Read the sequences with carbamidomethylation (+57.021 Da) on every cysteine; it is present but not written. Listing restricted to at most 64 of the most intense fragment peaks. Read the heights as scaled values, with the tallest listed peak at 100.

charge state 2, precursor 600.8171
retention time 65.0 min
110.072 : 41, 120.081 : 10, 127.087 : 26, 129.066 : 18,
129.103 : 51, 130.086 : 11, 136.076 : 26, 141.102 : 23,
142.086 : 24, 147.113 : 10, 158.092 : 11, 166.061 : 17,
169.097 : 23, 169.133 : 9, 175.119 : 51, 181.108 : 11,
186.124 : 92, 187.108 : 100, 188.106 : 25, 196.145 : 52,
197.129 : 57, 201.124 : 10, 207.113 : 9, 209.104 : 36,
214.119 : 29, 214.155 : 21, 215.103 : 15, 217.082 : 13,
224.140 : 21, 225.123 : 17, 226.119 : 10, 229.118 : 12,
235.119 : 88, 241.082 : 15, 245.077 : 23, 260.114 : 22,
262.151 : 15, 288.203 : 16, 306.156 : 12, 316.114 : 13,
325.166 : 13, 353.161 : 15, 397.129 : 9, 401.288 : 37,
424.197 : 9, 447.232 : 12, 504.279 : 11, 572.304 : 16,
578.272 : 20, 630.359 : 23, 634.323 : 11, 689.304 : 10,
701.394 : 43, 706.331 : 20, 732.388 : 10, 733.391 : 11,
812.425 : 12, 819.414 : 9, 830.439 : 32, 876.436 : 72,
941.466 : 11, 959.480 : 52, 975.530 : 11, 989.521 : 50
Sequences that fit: {"QLEEANDLLR": 0.99}
Modifications: none
Monoisotopic mass: 1199.6146 Da
Share of listed intensity explained: 22%
Cleavages seen: 7 of 9
Protein match: Rho-associated protein kinase 1 (Rock1, P70335)
Location: 546-555
Species: Mus musculus
Observed mass: 1199.620 Da
Interpreted peaks:
158.092	y1-NH3
175.119	y1
214.155	a2
224.140	b2-H2O
225.123	b2-NH3
288.203	y2
401.288	y3
630.359	y5
701.394	y6
812.425	y7-H2O
830.439	y7
941.466	y8-H2O
959.480	y8

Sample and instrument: Source organism: Mus musculus. Sample details: strain: C57BL/6J; material: isolated lung alveolar type 2 cells; genotype: Sftpc I73T knock-in with Emc3 deletion in AT2 cells (I73T/CreERT;Emc3 flox/flox). Digestion protease: trypsin. Precursors were fragmented using HCD; instrument: Q Exactive HF.